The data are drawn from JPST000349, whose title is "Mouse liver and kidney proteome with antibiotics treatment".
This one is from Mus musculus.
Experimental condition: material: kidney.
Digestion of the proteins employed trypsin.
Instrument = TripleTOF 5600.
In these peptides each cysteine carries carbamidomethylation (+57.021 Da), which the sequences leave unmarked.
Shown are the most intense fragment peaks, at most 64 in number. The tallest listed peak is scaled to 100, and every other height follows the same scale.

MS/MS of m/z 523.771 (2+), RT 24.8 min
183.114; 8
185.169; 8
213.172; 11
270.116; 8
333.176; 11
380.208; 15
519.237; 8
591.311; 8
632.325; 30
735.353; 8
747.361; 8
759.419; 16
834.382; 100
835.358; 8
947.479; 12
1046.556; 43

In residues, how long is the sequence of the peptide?
Peptide length = 10 residues.

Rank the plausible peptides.
VLSDLGEGEK - 99%

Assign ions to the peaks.
333.18 -> y3, 519.24 -> y5, 632.33 -> y6, 747.36 -> y7, 834.38 -> y8, 947.48 -> y9

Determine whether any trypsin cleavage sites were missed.
No missed cleavages.

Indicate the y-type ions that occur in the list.
y3, y5, y6, y7, y8 and y9.